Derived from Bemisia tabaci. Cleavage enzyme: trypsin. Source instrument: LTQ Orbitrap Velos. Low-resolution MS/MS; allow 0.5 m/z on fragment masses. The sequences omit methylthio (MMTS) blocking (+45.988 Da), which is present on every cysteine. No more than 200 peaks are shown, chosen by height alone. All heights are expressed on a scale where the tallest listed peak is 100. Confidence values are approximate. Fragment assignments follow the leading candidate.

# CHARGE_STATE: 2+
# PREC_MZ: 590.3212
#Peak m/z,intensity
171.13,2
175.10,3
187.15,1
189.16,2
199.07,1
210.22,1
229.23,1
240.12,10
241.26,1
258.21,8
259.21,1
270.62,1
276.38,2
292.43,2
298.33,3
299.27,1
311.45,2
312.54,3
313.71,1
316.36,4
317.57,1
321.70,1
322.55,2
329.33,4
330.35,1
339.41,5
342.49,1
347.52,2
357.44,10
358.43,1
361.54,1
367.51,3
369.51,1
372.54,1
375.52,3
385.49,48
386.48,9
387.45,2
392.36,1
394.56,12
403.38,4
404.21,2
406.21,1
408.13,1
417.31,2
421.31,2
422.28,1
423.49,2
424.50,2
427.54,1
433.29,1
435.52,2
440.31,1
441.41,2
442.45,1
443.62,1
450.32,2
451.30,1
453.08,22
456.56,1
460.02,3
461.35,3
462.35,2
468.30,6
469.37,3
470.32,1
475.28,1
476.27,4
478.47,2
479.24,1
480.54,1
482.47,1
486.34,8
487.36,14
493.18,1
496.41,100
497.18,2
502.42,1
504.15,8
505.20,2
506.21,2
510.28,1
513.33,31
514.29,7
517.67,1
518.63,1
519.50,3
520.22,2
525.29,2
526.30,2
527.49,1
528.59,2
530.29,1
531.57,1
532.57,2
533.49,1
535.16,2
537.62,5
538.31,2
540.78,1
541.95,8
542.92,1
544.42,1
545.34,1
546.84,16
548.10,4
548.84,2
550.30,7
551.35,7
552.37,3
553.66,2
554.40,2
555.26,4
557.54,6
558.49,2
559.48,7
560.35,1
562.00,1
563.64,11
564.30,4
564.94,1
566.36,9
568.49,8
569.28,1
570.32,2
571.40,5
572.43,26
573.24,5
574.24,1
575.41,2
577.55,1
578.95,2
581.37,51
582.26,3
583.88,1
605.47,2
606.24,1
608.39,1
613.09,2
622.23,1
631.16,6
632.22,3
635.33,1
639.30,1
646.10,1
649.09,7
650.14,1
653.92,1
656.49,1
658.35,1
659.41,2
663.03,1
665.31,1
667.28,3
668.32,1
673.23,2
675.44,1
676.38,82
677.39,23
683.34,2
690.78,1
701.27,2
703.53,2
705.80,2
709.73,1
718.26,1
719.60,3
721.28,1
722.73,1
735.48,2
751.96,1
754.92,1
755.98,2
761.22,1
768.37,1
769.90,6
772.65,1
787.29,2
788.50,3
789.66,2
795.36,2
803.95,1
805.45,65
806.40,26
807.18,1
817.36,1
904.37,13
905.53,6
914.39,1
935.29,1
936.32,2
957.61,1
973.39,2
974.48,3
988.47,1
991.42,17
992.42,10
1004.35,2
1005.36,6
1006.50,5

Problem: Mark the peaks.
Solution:
  175.10 y1
  513.33 y4
  676.38 y5
  805.45 y6
  904.37 y7
  991.42 y8
  496.41 y8++
  546.84 y9++
  189.16 b2
  504.15 b5
  667.28 b6
  795.36 b7
  974.48 y8-NH3
  487.36 y8-H2O++
  258.21 b3-H2O
  581.37 parent-H2O++
  505.20 b5 M+1
  514.29 y4 M+1
  668.32 b6 M+1
  677.39 y5 M+1
  806.40 y6 M+1
  905.53 y7 M+1
  992.42 y8 M+1

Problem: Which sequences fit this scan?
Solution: STSVEYKPIR
P(correct): 0.99

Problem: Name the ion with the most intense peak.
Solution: Ion y8++ is the peak at m/z 496.41: the last 8 residues (SVEYKPIR), charge 2+.

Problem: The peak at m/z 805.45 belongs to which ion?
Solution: The ion observed at m/z 805.45 is y6. It represents the last 6 residues (EYKPIR), charge 1+.

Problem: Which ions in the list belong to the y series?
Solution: y1, y4, y5, y6, y7, y8 and y9.